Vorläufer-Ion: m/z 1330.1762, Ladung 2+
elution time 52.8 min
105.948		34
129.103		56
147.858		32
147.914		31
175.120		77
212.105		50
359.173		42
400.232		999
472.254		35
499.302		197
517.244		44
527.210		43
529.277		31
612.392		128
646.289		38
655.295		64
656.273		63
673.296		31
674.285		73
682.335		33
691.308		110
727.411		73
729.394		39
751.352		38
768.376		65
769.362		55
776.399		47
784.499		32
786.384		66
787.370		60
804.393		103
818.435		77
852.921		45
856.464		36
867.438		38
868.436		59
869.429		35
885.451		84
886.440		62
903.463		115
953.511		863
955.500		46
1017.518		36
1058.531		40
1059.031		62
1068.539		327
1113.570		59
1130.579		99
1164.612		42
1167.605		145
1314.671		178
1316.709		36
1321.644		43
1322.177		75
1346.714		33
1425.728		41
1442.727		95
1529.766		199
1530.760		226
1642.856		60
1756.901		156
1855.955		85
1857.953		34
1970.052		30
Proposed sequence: SSTGPNFLVNLSQFVDPEDIVPGAR (firm)
Elemental formula: C118H183N31O39
Monoisotopic mass: 2658.3289 Da
Mass error: +3.3 ppm
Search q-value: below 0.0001
Protein's organism: Methanococcus maripaludis
Precursor neutral mass: 2658.338 Da
Residues the ladder does not order: S1-F7, P22-A24
Labelled peaks:
175.12	y(1)
212.11	internal PN
359.17	internal PNF
400.23	y(4)
472.25	internal PNFL
499.30	y(5)
527.21	b(6)-NH3
612.39	y(6)
673.30	b(7)-H2O
674.29	b(7)-NH3
691.31	b(7)
727.41	y(7)
776.40	a(8)
786.38	b(8)-H2O
787.37	b(8)-NH3
804.39	b(8)
856.46	y(8)
885.45	b(9)-H2O
886.44	b(9)-NH3
903.46	b(9)
953.51	y(9)
1017.52	b(10)
1068.54	y(10)
1113.57	b(11)-NH3
1130.58	b(11)
1167.61	y(11)
1314.67	y(12)
1442.73	y(13)
1529.77	y(14)
1530.76	y(14)+i
1642.86	y(15)
1756.90	y(16)
1855.96	y(17)

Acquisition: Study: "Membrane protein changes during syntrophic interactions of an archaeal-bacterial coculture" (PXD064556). Organisms in this study: Nitratidesulfovibrio vulgaris str. Hildenborough and Methanococcus maripaludis S2. Experimental condition: material: whole cells; medium: CCMA medium, anaerobic, 37 °C; time: stationary phase. Proteins were cut into peptides with trypsin. The spectra come from Orbitrap Exploris 480, and fragmentation was by HCD.